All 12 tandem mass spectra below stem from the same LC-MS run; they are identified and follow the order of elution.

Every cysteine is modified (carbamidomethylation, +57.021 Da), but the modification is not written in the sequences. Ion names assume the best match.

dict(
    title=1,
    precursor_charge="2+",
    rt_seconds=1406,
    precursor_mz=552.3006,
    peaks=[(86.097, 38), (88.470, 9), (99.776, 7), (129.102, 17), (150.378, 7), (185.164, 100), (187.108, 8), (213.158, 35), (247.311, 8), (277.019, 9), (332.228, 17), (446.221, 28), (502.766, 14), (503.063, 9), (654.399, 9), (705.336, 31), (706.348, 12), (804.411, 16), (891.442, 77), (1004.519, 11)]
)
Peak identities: y3 +KGK at 332.23, y6 +DEE at 705.34, y7 +V at 804.41, y8 +S at 891.44, y8^2 at 446.22, y9 +L at 1004.52, y9^2 at 502.77, b2 +VL at 213.16, y1-H2O at 129.10, y2-NH3 at 187.11, a2 at 185.16, imm(L/I) at 86.10
Proposed peptides:
* VLSVDEEKGK | 0.99
Calculated mass: 1102.5870 Da
Intensity explained: 85%
From protein: General stress protein 13 (BATR1942_13540, A0ABM5M0H5)
Residues the ladder does not order: D5-E7, K8-K10

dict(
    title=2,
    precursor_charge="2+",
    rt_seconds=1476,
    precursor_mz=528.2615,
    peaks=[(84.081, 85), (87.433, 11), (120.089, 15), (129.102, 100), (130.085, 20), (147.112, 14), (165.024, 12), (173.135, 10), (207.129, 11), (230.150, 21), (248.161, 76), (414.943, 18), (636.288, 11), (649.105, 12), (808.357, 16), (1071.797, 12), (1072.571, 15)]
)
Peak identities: y1 +K at 147.11, y2 +T at 248.16, y5 +WSD at 636.29, b6 at 808.36, y1-H2O at 129.10, y1-NH3 at 130.09, y2-H2O at 230.15, imm(K-NH3) at 84.08
Proposed peptides:
* KYQWSDTK | 0.90
Calculated mass: 1054.5084 Da
Intensity explained: 75%
From protein: serine-type D-Ala-D-Ala carboxypeptidase (BATR1942_05375, A0ABM5LW03)
Residues the ladder does not order: K1-Q3, W4-D6

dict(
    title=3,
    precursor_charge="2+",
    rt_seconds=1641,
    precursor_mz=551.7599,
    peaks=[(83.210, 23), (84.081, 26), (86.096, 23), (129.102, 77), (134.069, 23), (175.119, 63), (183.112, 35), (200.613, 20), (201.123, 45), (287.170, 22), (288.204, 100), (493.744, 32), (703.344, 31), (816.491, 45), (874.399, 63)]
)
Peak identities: y1 +R at 175.12, y2 +I at 288.20, y6 at 703.34, y8 +GN at 874.40, a2 at 201.12, imm(L/I) at 86.10
Proposed peptides:
* EVGNDNADIR | 0.90
Calculated mass: 1101.5051 Da
Intensity explained: 52%
From protein: THIF-type NAD/FAD binding fold domain-containing protein (BATR1942_11495, A0ABN3ZBT4)
Residues the ladder does not order: E1-V2, G3-N4, D5-D8

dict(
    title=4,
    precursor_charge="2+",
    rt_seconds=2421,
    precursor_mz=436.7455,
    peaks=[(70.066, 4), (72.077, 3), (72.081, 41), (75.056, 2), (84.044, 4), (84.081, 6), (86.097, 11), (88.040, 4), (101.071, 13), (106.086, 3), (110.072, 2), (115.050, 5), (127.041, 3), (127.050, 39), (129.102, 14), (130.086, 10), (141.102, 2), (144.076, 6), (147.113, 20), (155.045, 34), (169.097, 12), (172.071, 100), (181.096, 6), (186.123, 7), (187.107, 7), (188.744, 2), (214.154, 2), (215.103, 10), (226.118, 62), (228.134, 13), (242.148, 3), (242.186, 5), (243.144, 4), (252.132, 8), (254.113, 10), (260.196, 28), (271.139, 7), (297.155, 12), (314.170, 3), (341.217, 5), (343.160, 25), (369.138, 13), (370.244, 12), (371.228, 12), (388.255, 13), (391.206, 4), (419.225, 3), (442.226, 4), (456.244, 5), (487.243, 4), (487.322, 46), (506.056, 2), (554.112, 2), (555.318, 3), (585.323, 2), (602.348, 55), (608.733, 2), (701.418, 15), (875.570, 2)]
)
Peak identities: y1 +K at 147.11, y2 +L at 260.20, y3 +Q at 388.26, y4 +V at 487.32, y5 +D at 602.35, y6 +V at 701.42, b2 +GN at 172.07, b3 +V at 271.14, y1-H2O at 129.10, y1-NH3 at 130.09, y2-H2O at 242.19, y3-H2O at 370.24, y3-NH3 at 371.23, y5-NH3 at 585.32, b2-NH3 at 155.05, b3-NH3 at 254.11, b4-NH3 at 369.14, a2 at 144.08, a3 at 243.14, internal VD-CO at 187.11, internal QL-CO at 214.15, internal VD at 215.10, internal VQ at 228.13, internal QL at 242.15, internal VDV at 314.17, internal VQL at 341.22, internal DVQ at 343.16, internal VDVQ at 442.23, internal DVQL at 456.24, imm(V) at 72.08, imm(Q-NH3) at 84.04, imm(K-NH3) at 84.08, imm(L/I) at 86.10, imm(D) at 88.04, imm(Q) at 101.07
Proposed peptides:
* GNVDVQLK | 0.99
Calculated mass: 871.4763 Da
Intensity explained: 74%
From protein: Organic hydroperoxide resistance reductase B (BATR1942_04270, A0ABM5LV27)
Residues the ladder does not order: G1-N2

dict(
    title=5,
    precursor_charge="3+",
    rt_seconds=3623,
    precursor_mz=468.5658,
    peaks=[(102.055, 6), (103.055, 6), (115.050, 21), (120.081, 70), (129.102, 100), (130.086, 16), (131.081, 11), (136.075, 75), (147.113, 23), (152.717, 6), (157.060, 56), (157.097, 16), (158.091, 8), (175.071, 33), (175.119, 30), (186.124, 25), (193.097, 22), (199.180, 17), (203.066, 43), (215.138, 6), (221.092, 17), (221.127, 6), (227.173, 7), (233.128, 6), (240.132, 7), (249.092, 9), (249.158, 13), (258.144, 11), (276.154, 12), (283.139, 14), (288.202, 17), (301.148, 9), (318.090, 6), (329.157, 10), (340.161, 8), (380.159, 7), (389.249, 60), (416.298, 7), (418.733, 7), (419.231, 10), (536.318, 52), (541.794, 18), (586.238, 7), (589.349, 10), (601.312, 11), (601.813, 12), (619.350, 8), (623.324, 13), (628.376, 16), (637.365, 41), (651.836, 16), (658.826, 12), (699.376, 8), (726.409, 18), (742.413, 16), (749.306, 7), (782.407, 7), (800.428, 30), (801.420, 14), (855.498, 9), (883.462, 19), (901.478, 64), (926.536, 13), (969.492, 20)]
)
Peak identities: y1 +R at 175.12, y2 +I at 288.20, y3 +T at 389.25, y4 +F at 536.32, y5 +T at 637.37, y6 +Y at 800.43, y7 +T at 901.48, y10^2 +DGK at 601.31, y11^2 +D at 658.83, b2 +SD at 203.07, b3 +D at 318.09, y1-NH3 at 158.09, y3-H2O^2 at 186.12, y5-H2O at 619.35, y7-H2O at 883.46, b7-H2O at 749.31, a2 at 175.07, internal TI at 215.14, internal DGK at 301.15, imm(F) at 120.08, imm(Y) at 136.08, y10^2 isotope at 601.81
Proposed peptides:
* SDDGKTYTFTIR | 0.99
Calculated mass: 1402.6729 Da
Intensity explained: 50%
From protein: Oligopeptide ABC transporter (Binding lipoprotein) (BATR1942_03350, A0ABM5LUU7)
Residues the ladder does not order: G4-K5

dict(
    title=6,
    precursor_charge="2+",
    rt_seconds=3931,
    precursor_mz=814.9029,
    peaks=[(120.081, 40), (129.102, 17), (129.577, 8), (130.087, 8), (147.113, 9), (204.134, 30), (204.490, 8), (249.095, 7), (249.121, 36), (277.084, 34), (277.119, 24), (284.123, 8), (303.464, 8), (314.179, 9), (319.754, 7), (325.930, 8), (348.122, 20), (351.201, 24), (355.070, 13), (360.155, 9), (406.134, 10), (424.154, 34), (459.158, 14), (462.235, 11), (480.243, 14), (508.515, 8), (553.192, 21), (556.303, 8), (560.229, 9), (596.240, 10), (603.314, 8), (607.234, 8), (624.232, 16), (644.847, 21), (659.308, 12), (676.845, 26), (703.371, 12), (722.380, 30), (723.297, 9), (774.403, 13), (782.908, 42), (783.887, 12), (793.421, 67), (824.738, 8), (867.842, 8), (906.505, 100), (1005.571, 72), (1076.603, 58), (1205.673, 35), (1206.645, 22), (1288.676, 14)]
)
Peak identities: y1 +K at 147.11, y2 +G at 204.13, y3 +F at 351.20, y4 +E at 480.24, y6 +NK at 722.38, y7 +A at 793.42, y8 +L at 906.51, y9 +V at 1005.57, y10 +A at 1076.60, y11 +E at 1205.67, y12^2 +M[+15.9949] at 676.85, b2 +FE at 277.12, b3 +M[+15.9949] at 424.15, b4 +E at 553.19, b5 +A at 624.23, b6 +V at 723.30, y1-H2O at 129.10, y1-NH3 at 130.09, y4-H2O at 462.24, y12-CH4SO^2 at 644.85, b3-CH4SO at 360.16, a2 at 249.12, a5 at 596.24, p-CH4SO^2 at 782.91, internal EM[+15.9949] at 277.08, internal ANK at 314.18, internal M[+15.9949]EA at 348.12, imm(F) at 120.08
Proposed peptides:
* FEM[+15.9949]EAVLANKEFGK | 0.99
Calculated mass: 1627.7916 Da
Intensity explained: 78%
From protein: 2-cys peroxiredoxin (BATR1942_04875, A0ABM5LVR2)
Residues the ladder does not order: F1-E2, N9-K10

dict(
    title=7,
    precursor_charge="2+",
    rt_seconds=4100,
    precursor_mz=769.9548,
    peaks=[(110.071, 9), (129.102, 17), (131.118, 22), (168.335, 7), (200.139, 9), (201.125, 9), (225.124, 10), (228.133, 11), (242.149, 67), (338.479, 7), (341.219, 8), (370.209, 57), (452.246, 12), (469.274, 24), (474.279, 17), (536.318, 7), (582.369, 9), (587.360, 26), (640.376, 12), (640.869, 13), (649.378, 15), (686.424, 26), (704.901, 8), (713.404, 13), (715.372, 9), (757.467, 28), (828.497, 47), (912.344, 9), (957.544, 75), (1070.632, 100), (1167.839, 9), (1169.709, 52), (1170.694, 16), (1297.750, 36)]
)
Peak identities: y4 at 474.28, y5 +L at 587.36, y6 +V at 686.42, y7 +A at 757.47, y8 +A at 828.50, y9 +E at 957.54, y10 +I at 1070.63, y11 +V at 1169.71, y12 +Q at 1297.75, y12^2 at 649.38, y13^2 +Q at 713.40, b2 +LQ at 242.15, b3 +Q at 370.21, b4 +V at 469.27, b5 +I at 582.37, y1-H2O at 129.10, y12-H2O^2 at 640.38, y12-NH3^2 at 640.87, y13-NH3^2 at 704.90, b2-NH3 at 225.12, b4-NH3 at 452.25, internal QV-CO at 200.14, internal QV at 228.13, internal QVI at 341.22
Proposed peptides:
* LQQVIEAAVLNGRK | 0.99
Calculated mass: 1537.8940 Da
Intensity explained: 87%
From protein: Ribonuclease J (rnj, A0ABM5LVU7)
Residues the ladder does not order: N11-K14

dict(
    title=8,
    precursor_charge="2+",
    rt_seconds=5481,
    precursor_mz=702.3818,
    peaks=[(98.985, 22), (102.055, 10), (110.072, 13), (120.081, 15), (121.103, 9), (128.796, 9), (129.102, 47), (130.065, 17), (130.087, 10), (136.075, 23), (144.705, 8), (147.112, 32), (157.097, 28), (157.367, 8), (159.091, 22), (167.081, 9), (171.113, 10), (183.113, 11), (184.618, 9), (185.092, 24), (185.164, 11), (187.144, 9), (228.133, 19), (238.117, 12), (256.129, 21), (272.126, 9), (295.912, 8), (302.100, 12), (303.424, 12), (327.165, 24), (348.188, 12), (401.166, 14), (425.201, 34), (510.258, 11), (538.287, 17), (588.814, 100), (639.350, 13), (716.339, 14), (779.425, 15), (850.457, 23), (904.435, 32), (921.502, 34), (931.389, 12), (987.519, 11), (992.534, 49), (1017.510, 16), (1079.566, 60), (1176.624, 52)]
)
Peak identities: y1 +K at 147.11, y3 +YD at 425.20, y4 +L at 538.29, y6 +QL at 779.43, y7 +A at 850.46, y8 +A at 921.50, y9 +A at 992.53, y10 +S at 1079.57, y11 +P at 1176.62, y11^2 at 588.81, b3 +AGV at 228.13, y1-H2O at 129.10, y1-NH3 at 130.09, internal GV at 157.10, internal PS-H2O at 167.08, internal PS at 185.09, internal PSA-H2O at 238.12, internal PSA at 256.13, internal PSAA at 327.17, imm(Y) at 136.08
Proposed peptides:
* AGVPSAAAQLLYDK | 0.99
Calculated mass: 1402.7456 Da
Intensity explained: 64%
From protein: UvrABC system protein C (uvrC, A0ABM5LZI5)
Residues the ladder does not order: A1-V3, Q9-L10, Y12-D13

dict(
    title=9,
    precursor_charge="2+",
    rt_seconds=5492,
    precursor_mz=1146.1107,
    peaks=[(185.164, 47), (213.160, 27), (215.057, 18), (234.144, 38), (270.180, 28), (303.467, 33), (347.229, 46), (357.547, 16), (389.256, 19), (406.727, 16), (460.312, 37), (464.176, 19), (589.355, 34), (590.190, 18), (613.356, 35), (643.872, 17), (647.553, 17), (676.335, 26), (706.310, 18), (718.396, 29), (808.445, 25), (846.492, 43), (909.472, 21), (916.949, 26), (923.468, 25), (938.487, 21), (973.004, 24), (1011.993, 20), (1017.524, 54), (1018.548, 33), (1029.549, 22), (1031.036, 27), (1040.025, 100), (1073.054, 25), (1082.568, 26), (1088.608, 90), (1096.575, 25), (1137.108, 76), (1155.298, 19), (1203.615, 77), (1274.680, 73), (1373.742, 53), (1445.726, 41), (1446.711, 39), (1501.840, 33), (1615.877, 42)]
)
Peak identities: y2 +SK at 234.14, y3 +L at 347.23, y4 +L at 460.31, y5 +E at 589.36, y6 +E at 718.40, y7 +K at 846.49, y9 +LE at 1088.61, y11 +AD at 1274.68, y12 +V at 1373.74, y13 +K at 1501.84, y14 +N at 1615.88, y14^2 at 808.45, y16^2 +SD at 909.47, y19^2 +GFG at 1040.03, y20^2 +I at 1096.58, b2 +VI at 213.16, b3 +G at 270.18, b7 at 676.34, b10 +NKV at 1017.52, b12 +AD at 1203.62, b14 +LE at 1445.73, b18^2 at 973.00, b19^2 +L at 1029.55, b20^2 +S at 1073.05, y19-H2O^2 at 1031.04, a2 at 185.16, p-H2O^2 at 1137.11
Proposed peptides:
* VIGFGSDNKVADLEKEELLSK | 0.99
Calculated mass: 2290.2056 Da
Intensity explained: 73%
From protein: ATP-dependent Clp protease ATP-binding subunit ClpX (clpX, A0ABM5LZN5)
Residues the ladder does not order: F4-G5, S6-D7, A11-D12, L13-E14

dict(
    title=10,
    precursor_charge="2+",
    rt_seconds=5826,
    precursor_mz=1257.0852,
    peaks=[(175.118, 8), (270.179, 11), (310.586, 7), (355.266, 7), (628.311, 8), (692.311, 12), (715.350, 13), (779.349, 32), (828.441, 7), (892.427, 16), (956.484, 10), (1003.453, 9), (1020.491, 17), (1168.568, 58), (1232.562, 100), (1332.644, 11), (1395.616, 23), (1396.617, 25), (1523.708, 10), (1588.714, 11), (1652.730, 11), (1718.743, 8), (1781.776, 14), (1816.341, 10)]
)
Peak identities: y1 +R at 175.12, y6 at 692.31, y7 +S at 779.35, y8 +L at 892.43, y9 +Q at 1020.49, y11 +PD at 1232.56, y12 +Y at 1395.62, y13 +Q at 1523.71, y14 +E at 1652.73, y15 +E at 1781.78, b3 +LVG at 270.18, y6-CH4SO at 628.31, y7-CH4SO at 715.35, y9-CH4SO at 956.48, y9-NH3 at 1003.45, y11-CH4SO at 1168.57, y12 isotope at 1396.62
Proposed peptides:
* LVGLEGYEEQYPDQLSGGM[+15.9949]QQR | 0.99
Calculated mass: 2512.1540 Da
Intensity explained: 86%
From protein: Quaternary amine transport ATP-binding protein (BATR1942_20135, A0ABM5M468)
Residues the ladder does not order: L1-G3, L4-Y7, P12-D13, G17-Q21

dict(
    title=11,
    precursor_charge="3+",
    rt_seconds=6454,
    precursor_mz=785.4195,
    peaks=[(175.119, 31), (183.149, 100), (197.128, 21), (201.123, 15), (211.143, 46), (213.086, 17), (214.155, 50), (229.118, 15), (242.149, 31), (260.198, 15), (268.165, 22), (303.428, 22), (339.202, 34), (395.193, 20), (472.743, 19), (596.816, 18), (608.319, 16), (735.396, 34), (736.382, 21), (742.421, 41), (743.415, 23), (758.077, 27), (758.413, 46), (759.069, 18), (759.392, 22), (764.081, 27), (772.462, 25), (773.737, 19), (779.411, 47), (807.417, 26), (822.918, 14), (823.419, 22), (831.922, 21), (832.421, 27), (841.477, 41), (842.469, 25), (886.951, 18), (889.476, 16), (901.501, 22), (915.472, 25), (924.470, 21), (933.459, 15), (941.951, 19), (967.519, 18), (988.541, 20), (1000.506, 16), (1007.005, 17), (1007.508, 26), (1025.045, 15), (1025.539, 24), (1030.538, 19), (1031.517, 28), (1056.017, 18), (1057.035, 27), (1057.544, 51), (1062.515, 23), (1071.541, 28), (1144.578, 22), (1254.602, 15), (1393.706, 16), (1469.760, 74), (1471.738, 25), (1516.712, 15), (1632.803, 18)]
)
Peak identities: y3 +M[+15.9949]TK at 395.19, y7 at 807.42, y8^2 +H at 472.74, y9 +S at 1031.52, y10 +L at 1144.58, y13 +ENE at 1516.71, y17^2 at 1000.51, y18^2 +I at 1057.04, b2 +QI at 242.15, b14^2 at 831.92, y9-CH4SO at 967.52, y18-CH4SO^2 at 1025.05, b10-H2O^2 at 596.82, b12-NH3 at 1393.71, b14-H2O^2 at 822.92, b14-NH3^2 at 823.42, b16-NH3^2 at 915.47, a2 at 214.16, p-CH4SO^3 at 764.08, p-H2O^3 at 779.41, b14^2 isotope at 832.42, y18-CH4SO^2 isotope at 1025.54, y18^2 isotope at 1057.54
Proposed peptides:
* QIILDRVENELSHDIAIM[+15.9949]TK | 0.90
Calculated mass: 2353.2311 Da
Intensity explained: 35%
From protein: Ribonuclease Y (rny, A0ABN3Z8I5)
Residues the ladder does not order: Q1-I2, L4-V7, E8-E10, I15-I17, M18-K20

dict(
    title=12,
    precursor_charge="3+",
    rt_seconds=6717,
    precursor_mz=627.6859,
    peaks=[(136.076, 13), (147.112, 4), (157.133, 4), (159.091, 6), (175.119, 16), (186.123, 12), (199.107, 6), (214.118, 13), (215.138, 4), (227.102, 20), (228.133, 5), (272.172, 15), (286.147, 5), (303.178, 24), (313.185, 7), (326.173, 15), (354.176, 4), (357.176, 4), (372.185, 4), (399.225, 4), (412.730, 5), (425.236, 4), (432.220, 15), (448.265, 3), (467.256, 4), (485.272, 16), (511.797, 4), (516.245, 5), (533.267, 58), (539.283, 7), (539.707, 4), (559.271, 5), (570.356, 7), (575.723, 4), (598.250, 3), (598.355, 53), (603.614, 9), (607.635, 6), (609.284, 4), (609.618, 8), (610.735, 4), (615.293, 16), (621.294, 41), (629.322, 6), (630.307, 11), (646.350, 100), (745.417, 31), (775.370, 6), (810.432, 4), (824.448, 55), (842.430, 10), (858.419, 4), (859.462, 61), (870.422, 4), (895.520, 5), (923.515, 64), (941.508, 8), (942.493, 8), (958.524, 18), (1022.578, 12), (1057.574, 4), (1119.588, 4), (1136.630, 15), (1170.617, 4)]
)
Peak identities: y1 +R at 175.12, y2 +Q at 303.18, y3 +E at 432.22, y4 +T at 533.27, y5 +L at 646.35, y6 +V at 745.42, y7 +N at 859.46, y8 +V at 958.52, b4 at 372.19, b5 +I at 485.27, b6 +I at 598.36, b8 +PE at 824.45, b8^2 at 412.73, b9 +V at 923.52, b10 +V at 1022.58, b10^2 at 511.80, b11 +N at 1136.63, y2-NH3 at 286.15, y4-NH3 at 516.25, y5-NH3 at 629.32, y7-NH3 at 842.43, y8-NH3 at 941.51, b4-H2O at 354.18, b5-H2O at 467.26, a6 at 570.36, a9 at 895.52, internal VN-CO at 186.12, internal PE-CO at 199.11, internal VN at 214.12, internal LT at 215.14, internal PE at 227.10, internal VVN at 313.19, internal PEV at 326.17, internal AGDI at 357.18, internal GDII at 399.23, internal PEVV at 425.24, internal PEVVN at 539.28
Proposed peptides:
* KAGDIIPEVVNVLTEQR | 0.99
Calculated mass: 1880.0367 Da
Intensity explained: 77%
From protein: DNA ligase (ligA, A0ABN3Z7M8)
Residues the ladder does not order: K1-D4, P7-E8

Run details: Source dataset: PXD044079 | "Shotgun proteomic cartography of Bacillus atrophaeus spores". The sample was prepared from Bacillus atrophaeus ATCC 9372. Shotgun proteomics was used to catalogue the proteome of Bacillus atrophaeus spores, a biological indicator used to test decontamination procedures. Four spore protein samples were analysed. Sample conditions: strain: ATCC 9372; material: spores; extract: SDS-PAGE single band, trypsin digest. Digest: trypsin. Instrument for these spectra: Q Exactive HF.